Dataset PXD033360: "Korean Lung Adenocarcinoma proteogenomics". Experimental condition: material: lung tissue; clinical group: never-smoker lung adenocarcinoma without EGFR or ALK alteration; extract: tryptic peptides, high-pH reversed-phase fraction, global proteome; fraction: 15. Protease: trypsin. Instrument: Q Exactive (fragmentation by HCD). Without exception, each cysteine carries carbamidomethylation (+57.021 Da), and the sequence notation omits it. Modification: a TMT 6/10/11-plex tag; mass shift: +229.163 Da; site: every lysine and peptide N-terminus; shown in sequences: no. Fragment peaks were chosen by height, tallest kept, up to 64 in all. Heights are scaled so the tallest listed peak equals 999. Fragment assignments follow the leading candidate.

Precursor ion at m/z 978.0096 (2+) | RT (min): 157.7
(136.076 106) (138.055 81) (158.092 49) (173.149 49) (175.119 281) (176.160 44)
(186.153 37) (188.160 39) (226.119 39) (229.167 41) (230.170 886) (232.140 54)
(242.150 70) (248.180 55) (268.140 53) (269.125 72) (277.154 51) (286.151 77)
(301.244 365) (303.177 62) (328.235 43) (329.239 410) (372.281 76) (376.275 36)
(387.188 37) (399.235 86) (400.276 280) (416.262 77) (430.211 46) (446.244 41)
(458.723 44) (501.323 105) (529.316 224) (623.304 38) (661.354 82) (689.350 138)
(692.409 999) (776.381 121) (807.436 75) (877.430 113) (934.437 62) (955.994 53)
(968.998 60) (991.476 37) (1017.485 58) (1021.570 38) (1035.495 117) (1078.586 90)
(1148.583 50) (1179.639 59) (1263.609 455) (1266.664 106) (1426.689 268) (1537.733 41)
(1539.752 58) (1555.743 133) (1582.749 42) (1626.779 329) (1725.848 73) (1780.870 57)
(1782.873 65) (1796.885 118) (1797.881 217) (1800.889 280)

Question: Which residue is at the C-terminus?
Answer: Residue: arginine (R).

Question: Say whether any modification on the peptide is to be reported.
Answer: No reportable modification.

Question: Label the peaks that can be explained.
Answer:
136.076	imm Y
158.092	y1-17
175.119	y1
230.170	intact tag
242.150	internal LQ
277.154	internal YI
286.151	y2-17
301.244	a1
303.177	y2
329.239	b1
372.281	a2
387.188	internal GTLD
399.235	y3-17
400.276	b2
416.262	y3
501.323	a3
529.316	b3
661.354	a4
689.350	b4
692.409	y5
776.381	b5
807.436	y6
877.430	b6
968.998	precursor-18(2+)
1017.485	b8-18
1021.570	y8
1035.495	b8
1078.586	y9
1148.583	b9
1179.639	y10
1263.609	b10
1266.664	y11
1537.733	y13-18
1539.752	b12
1555.743	y13
1626.779	y14

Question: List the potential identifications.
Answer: VAECSTGTLDYILQR
Confidence: firm